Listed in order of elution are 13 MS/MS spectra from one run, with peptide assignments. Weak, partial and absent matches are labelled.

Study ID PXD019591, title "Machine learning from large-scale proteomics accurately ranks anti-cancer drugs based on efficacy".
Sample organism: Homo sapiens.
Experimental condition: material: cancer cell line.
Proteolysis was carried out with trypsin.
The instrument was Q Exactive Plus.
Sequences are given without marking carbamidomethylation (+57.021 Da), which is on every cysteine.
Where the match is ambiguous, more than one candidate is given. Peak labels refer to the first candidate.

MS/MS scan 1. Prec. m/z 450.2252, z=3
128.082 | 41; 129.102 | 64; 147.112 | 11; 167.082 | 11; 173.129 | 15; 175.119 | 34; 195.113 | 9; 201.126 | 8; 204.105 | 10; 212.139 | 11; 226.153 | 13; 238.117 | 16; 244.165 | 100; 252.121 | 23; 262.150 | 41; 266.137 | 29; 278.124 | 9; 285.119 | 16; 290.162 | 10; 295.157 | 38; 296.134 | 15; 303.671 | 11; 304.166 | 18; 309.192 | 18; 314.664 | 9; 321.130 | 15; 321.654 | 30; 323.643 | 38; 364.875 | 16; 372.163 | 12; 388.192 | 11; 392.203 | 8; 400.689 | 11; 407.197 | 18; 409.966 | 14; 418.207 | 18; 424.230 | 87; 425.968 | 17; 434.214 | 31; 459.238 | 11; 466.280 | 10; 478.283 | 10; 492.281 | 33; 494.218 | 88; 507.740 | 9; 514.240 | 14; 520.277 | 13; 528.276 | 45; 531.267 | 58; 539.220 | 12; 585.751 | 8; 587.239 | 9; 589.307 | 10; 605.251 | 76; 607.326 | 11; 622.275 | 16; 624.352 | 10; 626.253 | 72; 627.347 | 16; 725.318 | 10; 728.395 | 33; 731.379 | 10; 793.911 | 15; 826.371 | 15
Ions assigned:
| m/z | ion |
|---|---|
| 147.112 | y1 |
| 244.165 | y2 |
| 539.220 | y5 |
| 626.253 | y6 |
| 725.318 | y7 |
| 826.371 | y8 |
| 424.230 | b4 |
| 262.150 | b5(2+) |
| 624.352 | b6 |
| 129.102 | y1-18 |
| 226.153 | y2-18 |
| 528.276 | y6-98 |
| 627.347 | y7-98 |
| 728.395 | y8-98 |
| 407.197 | b4-17 |
| 204.105 | b4-17(2+) |
| 607.326 | b6-17 |
| 303.671 | b6-18(2+) |
| 304.166 | b6-17(2+) |
| 278.124 | SAH-18 internal |
| 296.134 | SAH internal |
Rank 1: KSAHVTVSGGT(ph)PK (probable, 95%)
Modifications: phosphorylation on T11; Error: -0.7 ppm; Explained intensity: 41%; From protein: Nucleolar and spindle-associated protein 1 (NUSAP1, Q9BXS6); Position in protein: 304-316; Neutral mass: 1347.654 Da

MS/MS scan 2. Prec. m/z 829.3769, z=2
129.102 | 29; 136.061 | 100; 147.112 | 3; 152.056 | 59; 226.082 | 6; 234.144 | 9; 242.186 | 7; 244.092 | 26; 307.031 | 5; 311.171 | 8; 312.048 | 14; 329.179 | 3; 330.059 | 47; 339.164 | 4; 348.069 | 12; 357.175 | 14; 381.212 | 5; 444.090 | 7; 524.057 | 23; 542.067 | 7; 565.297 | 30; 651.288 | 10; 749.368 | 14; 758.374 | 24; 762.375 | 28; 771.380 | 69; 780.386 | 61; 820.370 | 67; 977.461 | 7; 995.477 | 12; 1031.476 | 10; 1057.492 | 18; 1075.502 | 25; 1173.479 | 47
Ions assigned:
| m/z | ion |
|---|---|
| 147.112 | y1 |
| 234.144 | y2 |
| 381.212 | y3 |
| 565.297 | y5 |
| 1173.479 | y10 |
| 651.288 | y11(2+) |
| 244.092 | b2 |
| 357.175 | b3 |
| 129.102 | y1-18 |
| 1075.502 | y10-98 |
| 226.082 | b2-18 |
| 339.164 | b3-18 |
| 995.477 | b9-98 |
| 329.179 | a3 |
| 780.386 | parent-98(2+) |
| 820.370 | parent-18(2+) |
Rank 1: ENIKPNETS(ph)PSFSK (likely, 80%); ENIKPNET(ph)SPSFSK (unlikely, 20%)
Localization is not certain.
From protein: Ataxin-2 (ATXN2, Q99700); Position in protein: 764-777; Neutral mass: 1656.739 Da

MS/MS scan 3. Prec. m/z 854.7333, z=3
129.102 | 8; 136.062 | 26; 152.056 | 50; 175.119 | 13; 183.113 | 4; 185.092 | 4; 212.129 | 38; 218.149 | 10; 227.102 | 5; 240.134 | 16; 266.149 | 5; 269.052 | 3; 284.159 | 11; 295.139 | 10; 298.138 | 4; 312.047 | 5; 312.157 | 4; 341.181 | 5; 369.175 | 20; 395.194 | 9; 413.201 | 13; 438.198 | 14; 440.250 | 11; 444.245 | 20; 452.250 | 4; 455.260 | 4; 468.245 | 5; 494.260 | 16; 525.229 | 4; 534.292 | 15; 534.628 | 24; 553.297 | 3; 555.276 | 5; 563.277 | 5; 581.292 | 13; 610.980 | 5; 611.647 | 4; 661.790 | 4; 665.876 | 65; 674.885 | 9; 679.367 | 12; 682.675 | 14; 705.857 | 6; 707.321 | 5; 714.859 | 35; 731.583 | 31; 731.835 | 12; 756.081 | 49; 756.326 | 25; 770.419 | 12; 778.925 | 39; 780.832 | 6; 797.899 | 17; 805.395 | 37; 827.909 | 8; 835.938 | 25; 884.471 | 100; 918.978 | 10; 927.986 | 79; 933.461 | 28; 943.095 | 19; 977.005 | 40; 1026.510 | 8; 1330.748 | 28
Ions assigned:
| m/z | ion |
|---|---|
| 218.149 | y2 |
| 444.245 | y4 |
| 553.297 | y9(2+) |
| 714.859 | y12(2+) |
| 827.909 | y14(2+) |
| 933.461 | y16(2+) |
| 1026.510 | y18(2+) |
| 269.052 | b2 |
| 129.102 | y1-18 |
| 440.250 | y8-98(2+) |
| 1330.748 | y12-98 |
| 665.876 | y12-98(2+) |
| 705.857 | y12-18(2+) |
| 778.925 | y14-98(2+) |
| 835.938 | y15-98(2+) |
| 884.471 | y16-98(2+) |
| 927.986 | y17-98(2+) |
| 284.159 | b3-98 |
| 413.201 | b4-98 |
| 185.092 | SP internal |
| 227.102 | PE internal |
| 298.138 | PEA internal |
| 438.198 | PNPE internal |
| 452.250 | PPEK internal |
Rank 1: TS(ph)LEVSPNPEPPEKPVRT(ph)PEAK (possible, 60%); T(ph)SLEVSPNPEPPEKPVRT(ph)PEAK (possible, 40%)
Localization is not certain.
From protein: Bridging integrator 2 (BIN2, Q9UBW5); Position in protein: 461-482; Neutral mass: 2561.178 Da

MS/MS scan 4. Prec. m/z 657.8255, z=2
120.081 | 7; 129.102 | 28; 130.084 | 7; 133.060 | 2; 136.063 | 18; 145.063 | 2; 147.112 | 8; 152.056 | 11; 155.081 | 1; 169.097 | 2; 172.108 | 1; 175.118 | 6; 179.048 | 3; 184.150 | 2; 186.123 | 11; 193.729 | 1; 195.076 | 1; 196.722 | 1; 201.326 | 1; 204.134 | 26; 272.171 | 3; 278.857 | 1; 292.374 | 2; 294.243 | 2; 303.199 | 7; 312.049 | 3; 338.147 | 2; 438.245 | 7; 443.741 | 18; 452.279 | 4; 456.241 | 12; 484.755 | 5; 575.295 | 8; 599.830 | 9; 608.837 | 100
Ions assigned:
| m/z | ion |
|---|---|
| 147.112 | y1 |
| 204.134 | y2 |
| 303.199 | y3 |
| 186.123 | b2 |
| 129.102 | y1-18 |
| 130.084 | y1-17 |
| 169.097 | b2-17 |
| 608.837 | parent-98(2+) |
| 155.081 | GP internal |
| 120.081 | F immonium |
Rank 1: KGGPGSTLS(ph)FVGK (unlikely, 35%); KGGPGS(ph)TLSFVGK (unlikely, 30%); KGGPGST(ph)LSFVGK (unlikely, 20%)
Localization is not certain.
From protein: Telomerase RNA component interacting RNase (TRIR, Q9BQ61); Position in protein: 106-118; Neutral mass: 1313.636 Da

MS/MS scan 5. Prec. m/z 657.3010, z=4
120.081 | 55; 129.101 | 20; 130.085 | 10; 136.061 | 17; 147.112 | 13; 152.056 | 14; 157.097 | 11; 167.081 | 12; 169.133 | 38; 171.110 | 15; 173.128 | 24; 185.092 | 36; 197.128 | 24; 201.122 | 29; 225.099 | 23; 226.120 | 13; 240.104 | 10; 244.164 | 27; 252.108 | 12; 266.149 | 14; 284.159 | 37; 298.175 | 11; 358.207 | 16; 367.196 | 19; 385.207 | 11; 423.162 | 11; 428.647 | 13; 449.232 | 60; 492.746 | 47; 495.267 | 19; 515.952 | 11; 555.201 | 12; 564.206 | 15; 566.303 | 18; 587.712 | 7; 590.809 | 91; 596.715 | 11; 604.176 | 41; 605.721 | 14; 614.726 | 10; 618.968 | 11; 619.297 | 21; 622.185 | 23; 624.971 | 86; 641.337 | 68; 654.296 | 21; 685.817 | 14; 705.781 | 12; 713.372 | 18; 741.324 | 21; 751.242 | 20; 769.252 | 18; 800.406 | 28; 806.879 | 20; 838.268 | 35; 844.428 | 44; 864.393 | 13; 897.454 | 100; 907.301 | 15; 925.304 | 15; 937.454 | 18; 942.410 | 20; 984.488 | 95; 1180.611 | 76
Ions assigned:
| m/z | ion |
|---|---|
| 147.112 | y1 |
| 244.164 | y2 |
| 358.207 | y3 |
| 495.267 | y4 |
| 566.303 | y5 |
| 713.372 | y6 |
| 800.406 | y7 |
| 897.454 | y8 |
| 449.232 | y8(2+) |
| 984.488 | y9 |
| 492.746 | y9(2+) |
| 1180.611 | y11 |
| 590.809 | y11(2+) |
| 641.337 | y12(2+) |
| 225.099 | b2 |
| 622.185 | b5 |
| 769.252 | b6 |
| 428.647 | b7(2+) |
| 129.101 | y1-18 |
| 130.085 | y1-17 |
| 423.162 | b4-98 |
| 604.176 | b5-18 |
| 751.242 | b6-18 |
| 838.268 | b7-18 |
| 925.304 | b8-18 |
| 564.206 | b10-18(2+) |
| 614.726 | b11-18(2+) |
| 157.097 | SP-28 internal |
| 167.081 | SP-18 internal |
| 169.133 | PV-28 internal |
| 173.128 | TV-28 internal |
| 185.092 | SP internal |
| 197.128 | PV internal |
| 201.122 | TV internal |
| 252.108 | HN internal |
| 266.149 | PVS-18 internal |
| 284.159 | PVS internal |
| 298.175 | VTP internal |
| 385.207 | TPVS internal |
| 654.296 | PSFAHN internal |
| 120.081 | F immonium |
Rank 1: HSS(ph)ETFSSTTTVTPVSPSFAHNPK (probable, 85%); HS(ph)SETFSSTTTVTPVSPSFAHNPK (unlikely, 10%)
Localization is not certain.
Modifications: phosphorylation on S3; Error: +0.0 ppm; Explained intensity: 74%; From protein: Insulin receptor substrate 2 (IRS2, Q9Y4H2); Position in protein: 1147-1170; Neutral mass: 2625.175 Da

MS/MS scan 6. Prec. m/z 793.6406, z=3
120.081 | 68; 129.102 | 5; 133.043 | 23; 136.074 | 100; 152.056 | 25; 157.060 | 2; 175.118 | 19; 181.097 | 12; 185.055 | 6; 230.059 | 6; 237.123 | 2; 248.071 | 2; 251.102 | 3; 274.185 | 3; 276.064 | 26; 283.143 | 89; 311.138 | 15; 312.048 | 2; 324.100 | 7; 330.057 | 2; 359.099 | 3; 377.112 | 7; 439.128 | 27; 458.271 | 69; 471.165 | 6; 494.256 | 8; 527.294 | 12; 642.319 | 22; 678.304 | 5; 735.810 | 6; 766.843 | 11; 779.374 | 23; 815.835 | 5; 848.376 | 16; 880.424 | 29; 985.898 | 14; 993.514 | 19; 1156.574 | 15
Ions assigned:
| m/z | ion |
|---|---|
| 175.118 | y1 |
| 274.185 | y2 |
| 458.271 | y4 |
| 678.304 | y11(2+) |
| 735.810 | y12(2+) |
| 815.835 | y13(2+) |
| 311.138 | b2 |
| 471.165 | b3 |
| 527.294 | y5-98 |
| 642.319 | y6-98 |
| 779.374 | y7-98 |
| 880.424 | y8-98 |
| 993.514 | y9-98 |
| 1156.574 | y10-98 |
| 766.843 | y13-98(2+) |
| 848.376 | y14-98(2+) |
| 985.898 | y16-98(2+) |
| 283.143 | a2 |
| 248.071 | CD-28 internal |
| 276.064 | CD internal |
| 324.100 | YC internal |
| 359.099 | CDT-18 internal |
| 377.112 | CDT internal |
| 439.128 | YCD internal |
| 120.081 | F immonium |
| 133.043 | C(cam) immonium |
| 136.074 | Y immonium |
Rank 1: FYCDYCDTYLTHDS(ph)PSVR (confident, 99%)
Modifications: phosphorylation on S14; Error: -0.9 ppm; Explained intensity: 90%; From protein: U1 small nuclear ribonucleoprotein C (SNRPC, P09234); Position in protein: 4-21; Neutral mass: 2377.900 Da

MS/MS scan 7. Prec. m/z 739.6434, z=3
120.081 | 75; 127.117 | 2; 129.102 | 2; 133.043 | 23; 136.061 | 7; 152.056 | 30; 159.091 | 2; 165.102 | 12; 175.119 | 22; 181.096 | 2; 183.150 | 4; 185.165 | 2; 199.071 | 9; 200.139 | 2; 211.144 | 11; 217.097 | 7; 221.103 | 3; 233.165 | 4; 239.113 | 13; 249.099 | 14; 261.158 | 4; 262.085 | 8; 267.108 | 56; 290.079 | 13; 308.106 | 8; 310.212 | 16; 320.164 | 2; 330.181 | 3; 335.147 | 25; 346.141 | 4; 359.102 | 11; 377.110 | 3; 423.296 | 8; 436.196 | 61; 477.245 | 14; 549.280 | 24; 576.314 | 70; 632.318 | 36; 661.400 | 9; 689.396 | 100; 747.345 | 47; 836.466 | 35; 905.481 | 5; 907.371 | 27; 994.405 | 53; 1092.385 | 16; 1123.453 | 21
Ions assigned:
| m/z | ion |
|---|---|
| 175.119 | y1 |
| 335.147 | y2 |
| 436.196 | y3 |
| 549.280 | y4 |
| 1092.385 | y8 |
| 267.108 | b2 |
| 477.245 | b4 |
| 576.314 | b5 |
| 689.396 | b6 |
| 836.466 | b7 |
| 632.318 | y5-98 |
| 747.345 | y6-98 |
| 907.371 | y7-98 |
| 994.405 | y8-98 |
| 1123.453 | y9-98 |
| 249.099 | b2-18 |
| 239.113 | a2 |
| 661.400 | a6 |
| 183.150 | PL-28 internal |
| 211.144 | PL internal |
| 233.165 | LF-28 internal |
| 261.158 | LF internal |
| 262.085 | TC internal |
| 290.079 | CE internal |
| 308.106 | FC internal |
| 310.212 | PLV internal |
| 359.102 | CES-18 internal |
| 377.110 | CES internal |
| 423.296 | PLVL internal |
| 120.081 | F immonium |
| 133.043 | C(cam) immonium |
Rank 1: HEPLVLFCESCDT(ph)LTCR (confident, 99%)
Modifications: phosphorylation on T13; Error: -0.8 ppm; Explained intensity: 90%; From protein: Transcription intermediary factor 1-beta (TRIM28, Q13263); Position in protein: 214-230; Neutral mass: 2215.908 Da

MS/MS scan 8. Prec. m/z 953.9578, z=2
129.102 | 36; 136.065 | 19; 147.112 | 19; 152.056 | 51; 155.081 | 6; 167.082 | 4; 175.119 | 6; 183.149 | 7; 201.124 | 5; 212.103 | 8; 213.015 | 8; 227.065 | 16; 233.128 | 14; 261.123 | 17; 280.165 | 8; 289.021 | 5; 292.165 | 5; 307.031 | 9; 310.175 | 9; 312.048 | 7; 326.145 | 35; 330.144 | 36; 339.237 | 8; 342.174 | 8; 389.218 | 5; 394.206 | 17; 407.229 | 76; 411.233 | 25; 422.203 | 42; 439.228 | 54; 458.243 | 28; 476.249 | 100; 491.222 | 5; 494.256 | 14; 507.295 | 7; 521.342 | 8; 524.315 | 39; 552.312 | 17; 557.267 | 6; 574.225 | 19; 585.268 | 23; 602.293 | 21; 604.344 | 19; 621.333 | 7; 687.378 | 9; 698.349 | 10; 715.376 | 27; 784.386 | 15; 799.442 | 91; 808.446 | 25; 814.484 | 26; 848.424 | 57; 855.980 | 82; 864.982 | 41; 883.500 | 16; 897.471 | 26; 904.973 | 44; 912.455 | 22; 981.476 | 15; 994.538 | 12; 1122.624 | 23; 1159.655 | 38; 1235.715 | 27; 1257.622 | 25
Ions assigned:
| m/z | ion |
|---|---|
| 147.112 | y1 |
| 310.175 | y2 |
| 407.229 | y3 |
| 574.225 | y4 |
| 912.455 | y7 |
| 439.228 | b5 |
| 552.312 | b6 |
| 715.376 | b7 |
| 129.102 | y1-18 |
| 292.165 | y2-18 |
| 389.218 | y3-18 |
| 476.249 | y4-98 |
| 604.344 | y5-98 |
| 814.484 | y7-98 |
| 981.476 | y8-98 |
| 1257.622 | y10-98 |
| 848.424 | y15-98(2+) |
| 422.203 | b5-17 |
| 698.349 | b7-17 |
| 994.538 | b10-98 |
| 1235.715 | b12-98 |
| 183.149 | a2 |
| 411.233 | a5 |
| 524.315 | a6 |
| 687.378 | a7 |
| 904.973 | parent-98(2+) |
| 155.081 | PG internal |
| 212.103 | PGG internal |
| 233.128 | PY-28 internal |
| 261.123 | PY internal |
| 326.145 | PGGN internal |
| 339.237 | PLK internal |
| 342.174 | GGNI internal |
| 491.222 | IS(ph)PL internal |
| 602.293 | PGGNIY internal |
Rank 1: IPGGNIYIS(ph)PLKS(ph)PYK (confident, 99%)
Modifications: phosphorylation on S9 and phosphorylation on S13; Error: -1.7 ppm; Explained intensity: 57%; From protein: Retinoblastoma-associated protein (RB1, P06400); Position in protein: 799-814; Neutral mass: 1905.901 Da

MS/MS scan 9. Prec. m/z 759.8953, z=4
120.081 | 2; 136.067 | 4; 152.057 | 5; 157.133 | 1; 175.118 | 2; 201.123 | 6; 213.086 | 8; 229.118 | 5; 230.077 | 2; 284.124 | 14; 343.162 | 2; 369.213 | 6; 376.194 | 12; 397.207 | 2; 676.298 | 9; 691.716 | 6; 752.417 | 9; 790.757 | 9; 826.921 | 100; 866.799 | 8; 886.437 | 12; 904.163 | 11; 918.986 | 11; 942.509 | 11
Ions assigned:
| m/z | ion |
|---|---|
| 175.118 | y1 |
| 376.194 | y4 |
| 676.298 | y7 |
| 886.437 | y9 |
| 691.716 | y19(3+) |
| 229.118 | b2 |
| 201.123 | a2 |
| 230.077 | DGG internal |
| 343.162 | DLN internal |
Rank 1: IDLNLDIS(ph)PQRPRPTLQLPLANDGGSR (possible, 50%); IDLNLDISPQRPRPT(ph)LQLPLANDGGSR (unlikely, 10%)
Localization is not certain.
Neutral mass: 3035.552 Da

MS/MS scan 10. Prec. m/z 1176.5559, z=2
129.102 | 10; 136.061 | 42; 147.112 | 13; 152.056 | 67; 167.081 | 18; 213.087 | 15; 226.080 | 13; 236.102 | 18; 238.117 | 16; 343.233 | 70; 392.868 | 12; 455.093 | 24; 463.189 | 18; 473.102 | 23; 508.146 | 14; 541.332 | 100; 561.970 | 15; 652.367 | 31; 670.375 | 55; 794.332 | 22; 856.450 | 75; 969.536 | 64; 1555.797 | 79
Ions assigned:
| m/z | ion |
|---|---|
| 147.112 | y1 |
| 343.233 | y3 |
| 541.332 | y5 |
| 670.375 | y6 |
| 856.450 | y7 |
| 969.536 | y8 |
| 1555.797 | y13 |
| 129.102 | y1-18 |
| 652.367 | y6-18 |
| 508.146 | b5-18 |
Rank 1: SSS(ph)PSASLTENELLWEPTPVK (possible, 55%); SS(ph)SPSASLTENELLWEPTPVK (unlikely, 15%); SSSPS(ph)ASLTENELLWEPTPVK (unlikely, 10%); S(ph)SSPSASLTENELLWEPTPVK (unlikely, 5%)
Localization is not certain.
From protein: Isoform 3 of Histone-lysine N-methyltransferase NSD2 (NSD2, O96028-3); Position in protein: 616-636; Neutral mass: 2351.097 Da

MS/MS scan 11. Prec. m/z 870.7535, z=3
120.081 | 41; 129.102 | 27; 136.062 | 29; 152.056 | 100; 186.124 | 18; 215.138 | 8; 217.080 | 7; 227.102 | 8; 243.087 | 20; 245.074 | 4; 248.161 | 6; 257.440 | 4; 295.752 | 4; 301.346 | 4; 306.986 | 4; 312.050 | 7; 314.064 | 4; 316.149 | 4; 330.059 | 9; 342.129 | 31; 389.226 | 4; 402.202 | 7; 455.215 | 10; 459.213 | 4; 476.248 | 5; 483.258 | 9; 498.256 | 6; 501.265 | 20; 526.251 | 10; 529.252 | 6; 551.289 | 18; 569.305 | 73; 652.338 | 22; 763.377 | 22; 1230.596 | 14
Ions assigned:
| m/z | ion |
|---|---|
| 248.161 | y2 |
| 569.305 | y5 |
| 186.124 | b2 |
| 402.202 | b4 |
| 501.265 | b5 |
| 1230.596 | b12 |
| 129.102 | y1-18 |
| 551.289 | y5-18 |
| 652.338 | y6-98 |
| 483.258 | b5-18 |
| 217.080 | SE internal |
| 227.102 | PE internal |
| 316.149 | SEV internal |
| 342.129 | PED internal |
| 455.215 | EVPE internal |
| 526.251 | PEDLA internal |
| 120.081 | F immonium |
Rank 1: GKSEVPEDLAGFIELFQT(ph)PSHTK (probable, 85%); GKSEVPEDLAGFIELFQTPS(ph)HTK (unlikely, 5%)
Localization is not certain.
Modifications: phosphorylation on T18; Error: -1.1 ppm; Explained intensity: 57%; From protein: Proliferation marker protein Ki-67 (MKI67, P46013); Position in protein: 1702-1724; Neutral mass: 2609.239 Da

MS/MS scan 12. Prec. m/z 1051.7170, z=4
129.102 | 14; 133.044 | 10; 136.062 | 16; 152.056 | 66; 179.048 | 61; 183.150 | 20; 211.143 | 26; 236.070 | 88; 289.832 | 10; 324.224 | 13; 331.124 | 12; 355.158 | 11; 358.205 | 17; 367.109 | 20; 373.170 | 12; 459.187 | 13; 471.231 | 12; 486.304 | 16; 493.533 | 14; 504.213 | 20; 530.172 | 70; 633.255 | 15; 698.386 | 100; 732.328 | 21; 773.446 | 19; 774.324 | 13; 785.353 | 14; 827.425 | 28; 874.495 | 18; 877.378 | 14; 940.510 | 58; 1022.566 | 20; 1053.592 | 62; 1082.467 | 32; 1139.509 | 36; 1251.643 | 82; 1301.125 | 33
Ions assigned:
| m/z | ion |
|---|---|
| 358.205 | y3 |
| 486.304 | y4 |
| 698.386 | y6 |
| 827.425 | y7 |
| 940.510 | y8 |
| 1053.592 | y9 |
| 504.213 | b5 |
| 633.255 | b6 |
| 732.328 | b7 |
| 129.102 | y1-18 |
| 1139.509 | y19-98(2+) |
| 1301.125 | y22-98(2+) |
| 331.124 | SQD internal |
| 373.170 | DTGV internal |
Rank 1: MDTGVEVSDIGSQDAPIILS(ph)DS(ph)EEEEMIILEPDKNPK (probable, 85%)
Modifications: phosphorylation on S20 and phosphorylation on S22; Error: -1.5 ppm; Explained intensity: 40%; From protein: Exosome complex component RRP45 (EXOSC9, Q06265); Position in protein: 373-409; Neutral mass: 4202.839 Da

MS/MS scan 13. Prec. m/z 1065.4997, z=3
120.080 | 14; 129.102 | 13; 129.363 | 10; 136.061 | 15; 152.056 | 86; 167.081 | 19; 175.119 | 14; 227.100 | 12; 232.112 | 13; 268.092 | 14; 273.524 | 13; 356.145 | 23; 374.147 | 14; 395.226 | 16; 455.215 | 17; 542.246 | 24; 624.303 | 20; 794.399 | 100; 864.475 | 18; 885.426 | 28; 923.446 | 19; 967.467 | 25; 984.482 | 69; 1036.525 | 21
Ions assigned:
| m/z | ion |
|---|---|
| 395.226 | y3 |
| 624.303 | y5 |
| 794.399 | y7 |
| 923.446 | y8 |
| 1036.525 | y9 |
| 542.246 | b5 |
| 885.426 | b8 |
| 984.482 | b9 |
| 129.102 | y1-18 |
| 167.081 | b2-18 |
| 227.100 | PE internal |
| 356.145 | PEE internal |
| 374.147 | CVN internal |
| 455.215 | PEEV internal |
| 120.080 | F immonium |
Rank 1: SPEEVTELVLDNCLCVNGEIEGLNDTFK (probable, 90%)
Modifications: only the fixed ones; Error: -0.7 ppm; Explained intensity: 66%; From protein: Acidic leucine-rich nuclear phosphoprotein 32 family member E (ANP32E, Q9BTT0); Position in protein: 15-42; Neutral mass: 3193.477 Da